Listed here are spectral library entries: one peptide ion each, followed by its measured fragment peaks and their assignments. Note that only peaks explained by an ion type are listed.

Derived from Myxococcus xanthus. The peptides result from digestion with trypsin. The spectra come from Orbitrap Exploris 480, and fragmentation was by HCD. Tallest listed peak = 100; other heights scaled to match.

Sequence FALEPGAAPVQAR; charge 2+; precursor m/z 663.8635
297.155,4 <internal-PGAA>;
314.171,4 <internal-ALE>;
332.197,16 <b3>;
433.745,29 <y9²⁺>;
570.336,16 <y5>;
641.376,6 <y6>;
655.344,3 <precursor-NH3²⁺>;
769.429,8 <y8>;
866.483,100 <y9>;
995.527,8 <y10>
Confidence: high, 99%